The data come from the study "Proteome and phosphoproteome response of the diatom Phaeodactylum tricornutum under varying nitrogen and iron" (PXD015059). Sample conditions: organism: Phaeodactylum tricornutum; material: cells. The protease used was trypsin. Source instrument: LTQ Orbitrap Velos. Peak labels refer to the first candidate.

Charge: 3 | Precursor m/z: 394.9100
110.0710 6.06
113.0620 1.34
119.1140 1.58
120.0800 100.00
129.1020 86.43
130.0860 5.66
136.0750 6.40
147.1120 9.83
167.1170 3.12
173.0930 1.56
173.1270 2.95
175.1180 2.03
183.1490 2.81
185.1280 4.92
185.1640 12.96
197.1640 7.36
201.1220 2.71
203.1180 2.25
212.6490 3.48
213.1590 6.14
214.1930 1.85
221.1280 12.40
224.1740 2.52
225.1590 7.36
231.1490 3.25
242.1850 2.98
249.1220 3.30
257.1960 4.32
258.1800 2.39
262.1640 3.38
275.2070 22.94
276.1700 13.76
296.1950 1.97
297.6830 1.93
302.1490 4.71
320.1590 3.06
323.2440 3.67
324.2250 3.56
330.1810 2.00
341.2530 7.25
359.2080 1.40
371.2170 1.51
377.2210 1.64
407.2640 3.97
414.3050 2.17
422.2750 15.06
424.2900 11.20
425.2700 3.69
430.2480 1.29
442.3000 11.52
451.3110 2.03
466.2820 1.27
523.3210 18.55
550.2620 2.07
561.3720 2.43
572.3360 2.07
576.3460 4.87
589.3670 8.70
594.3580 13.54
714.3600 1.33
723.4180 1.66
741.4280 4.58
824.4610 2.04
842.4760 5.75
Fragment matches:
- y1 +K, 147.1120
- y2 +K, 275.2070
- y3 +F, 422.2750
- y4 +T, 523.3210
- y4++, 262.1640
- y5 +A, 594.3580
- y5++, 297.6830
- y6 +F, 741.4280
- y6++, 371.2170
- y7 +T, 842.4760
- b2 +KL, 242.1850
- b3 +V, 341.2530
- b4 +T, 442.3000
- b5 +F, 589.3670
- y1-H2O, 129.1020
- y1-NH3, 130.0860
- y2-H2O, 257.1960
- y2-NH3, 258.1800
- y5-H2O, 576.3460
- y6-H2O, 723.4180
- y7-H2O, 824.4610
- b2-H2O, 224.1740
- b2-NH3, 225.1590
- b3-H2O, 323.2440
- b3-NH3, 324.2250
- b4-H2O, 424.2900
- b4-NH3, 425.2700
- b4-H2O++, 212.6490
- b5-NH3, 572.3360
- a2, 214.1930
- a4, 414.3050
- a5, 561.3720
- int AT, 173.0930
- int VT-CO, 173.1270
- int LV-CO, 185.1640
- int VT, 201.1220
- int LV, 213.1590
- int TF-CO, 221.1280
- int TF, 249.1220
- int FK, 276.1700
- int TFA-H2O, 302.1490
- int TFA, 320.1590
- immonium F, 120.0800
Peptide call: KLVTFATFKK
Conf.: fairly high
Mass error: -7.6 ppm
Explained intensity: 88%
Backbone bonds with an ion: 8 of 9
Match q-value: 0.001
Order taken from the database: K1-L2